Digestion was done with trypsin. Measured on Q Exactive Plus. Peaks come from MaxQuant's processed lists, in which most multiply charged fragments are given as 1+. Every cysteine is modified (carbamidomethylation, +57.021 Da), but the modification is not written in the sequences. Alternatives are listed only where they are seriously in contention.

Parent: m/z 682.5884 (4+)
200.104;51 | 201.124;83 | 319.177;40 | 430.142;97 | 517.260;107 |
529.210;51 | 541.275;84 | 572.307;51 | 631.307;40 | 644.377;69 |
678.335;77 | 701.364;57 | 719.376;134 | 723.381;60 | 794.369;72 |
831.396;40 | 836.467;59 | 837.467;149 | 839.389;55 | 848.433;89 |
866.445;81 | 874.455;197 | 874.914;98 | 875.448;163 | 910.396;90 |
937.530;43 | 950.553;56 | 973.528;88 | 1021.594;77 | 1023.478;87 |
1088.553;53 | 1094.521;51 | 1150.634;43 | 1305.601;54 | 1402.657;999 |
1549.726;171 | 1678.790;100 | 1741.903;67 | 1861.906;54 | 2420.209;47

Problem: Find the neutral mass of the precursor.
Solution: Mass (neutral) 2726.324 Da, computed as (m/z − 1.00728) × 4.

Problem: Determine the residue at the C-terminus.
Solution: K, lysine.

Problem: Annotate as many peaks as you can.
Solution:
* 541.275 = y4
* 678.335 = y5
* 874.455 = y7
* 973.528 = y8
* 1088.553 = y9
* 1305.601 = y11
* 1402.657 = y12
* 1549.726 = y13
* 839.389 = y15++
* 874.914 = y16++
* 1861.906 = y17
* 201.124 = b2
* 572.307 = b6
* 719.376 = b7
* 866.445 = b8
* 701.364 = b7-H2O
* 848.433 = b8-H2O
* 200.104 = int AQ
* 430.142 = int PGCD
* 529.210 = int PGCDV

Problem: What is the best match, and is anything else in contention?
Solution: TVATAQFFIAGAFPGCDVPVHHQEK (prob. 0.99)

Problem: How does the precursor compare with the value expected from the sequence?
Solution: A theoretical m/z of 682.5892 puts the error at -1.1 ppm.

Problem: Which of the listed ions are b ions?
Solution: b2, b6, b7 and b8.

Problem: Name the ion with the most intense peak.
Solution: The ion y12 accounts for m/z 1402.657: the last 12 residues (PGCDVPVHHQEK), charge 1+.